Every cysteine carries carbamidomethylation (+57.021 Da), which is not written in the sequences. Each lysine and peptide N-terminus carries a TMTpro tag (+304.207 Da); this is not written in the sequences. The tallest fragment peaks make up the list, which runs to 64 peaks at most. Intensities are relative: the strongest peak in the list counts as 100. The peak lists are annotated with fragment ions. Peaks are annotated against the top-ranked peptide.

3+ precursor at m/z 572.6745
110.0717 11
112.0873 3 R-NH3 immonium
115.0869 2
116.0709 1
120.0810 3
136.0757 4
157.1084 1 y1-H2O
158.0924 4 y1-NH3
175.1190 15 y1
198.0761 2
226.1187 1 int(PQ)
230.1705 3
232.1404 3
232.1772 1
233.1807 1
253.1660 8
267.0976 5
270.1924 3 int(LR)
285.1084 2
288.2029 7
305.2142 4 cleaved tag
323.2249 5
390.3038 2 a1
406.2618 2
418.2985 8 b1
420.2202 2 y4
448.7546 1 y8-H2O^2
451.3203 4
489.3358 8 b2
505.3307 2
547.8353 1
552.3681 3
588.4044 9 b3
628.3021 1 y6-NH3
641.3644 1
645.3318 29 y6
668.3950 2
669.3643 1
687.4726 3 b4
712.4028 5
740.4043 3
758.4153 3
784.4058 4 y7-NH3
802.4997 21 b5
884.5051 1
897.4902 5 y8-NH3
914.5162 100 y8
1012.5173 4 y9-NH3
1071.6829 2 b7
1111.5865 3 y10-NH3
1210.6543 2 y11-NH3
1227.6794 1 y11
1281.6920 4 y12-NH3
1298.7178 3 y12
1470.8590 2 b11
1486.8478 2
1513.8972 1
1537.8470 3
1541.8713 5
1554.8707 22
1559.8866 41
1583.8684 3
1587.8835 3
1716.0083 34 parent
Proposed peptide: LAVVDLRPQSSAR, very high, 99%
Mods: only the fixed ones
Formula: C68[13C]7H131N21[15N]2O22
Calculated mass: 1715.0015 Da
Precursor error: +0.1 ppm
Share of listed intensity explained: 62%
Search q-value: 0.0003
Taxon: Python bivittatus
Order not fixed by the main ion series: L6-R7, P8-Q9

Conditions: The sample originates from Python bivittatus. Recorded for this sample: material: heart ventricle tissue; mixed: pooled feeding timepoints (TMT multiplex). The protease used was trypsin. The instrument was Q Exactive HF-X. Fragment peaks have been charge-reduced to 1+ wherever their charge could be determined.